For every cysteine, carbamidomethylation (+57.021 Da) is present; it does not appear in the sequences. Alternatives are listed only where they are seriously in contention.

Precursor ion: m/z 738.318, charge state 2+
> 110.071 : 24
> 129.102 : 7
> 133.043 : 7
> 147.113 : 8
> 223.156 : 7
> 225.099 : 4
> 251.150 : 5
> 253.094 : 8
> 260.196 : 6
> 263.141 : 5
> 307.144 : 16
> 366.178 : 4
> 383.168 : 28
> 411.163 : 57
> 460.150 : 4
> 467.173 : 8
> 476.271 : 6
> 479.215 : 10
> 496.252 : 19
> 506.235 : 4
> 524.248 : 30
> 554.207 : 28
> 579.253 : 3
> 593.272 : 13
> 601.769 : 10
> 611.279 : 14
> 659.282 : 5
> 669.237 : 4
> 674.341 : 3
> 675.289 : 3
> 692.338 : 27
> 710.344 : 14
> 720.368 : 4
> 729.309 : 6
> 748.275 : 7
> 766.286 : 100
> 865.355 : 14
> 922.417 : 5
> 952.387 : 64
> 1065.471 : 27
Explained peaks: 766.286 = y6, 952.387 = y8, 411.163 = b4, 524.248 = b5, 554.207 = y4, 383.168 = a4, 1065.471 = y9, 692.338 = b7-H2O, 110.071 = immonium H, 496.252 = a5, 307.144 = y2, 865.355 = y7, 710.344 = b7, 611.279 = b6, 593.272 = b6-H2O, 601.769 = y10++, 253.094 = internal DH, 467.173 = y3, 147.113 = y1, 748.275 = y6-H2O, 133.043 = immonium C(cam), 129.102 = y1-H2O, 223.156 = internal HI-CO, 729.309 = precursor-H2O++, 251.150 = internal HI, 659.282 = y11++, 669.237 = y5, 225.099 = internal DH-CO, 366.178 = internal DHI, 506.235 = b5-H2O, 460.150 = internal PDSC
Best candidate: SADHISVPDSCCK (prob. 0.99)
PTMs: only the fixed ones
Molecular formula: C58H94N18O23S2
Calculated mass: 1474.6181 Da
Explained intensity: 93%
Bonds covered: 11 of 12
Termini: one end was not made by the enzyme
Order taken from the database: S1-A2

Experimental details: Sample origin: Danio rerio. Sample conditions: material: gut; genotype: wild type. enzyme=trypsin. Instrument and fragmentation method: Orbitrap Exploris 480, HCD.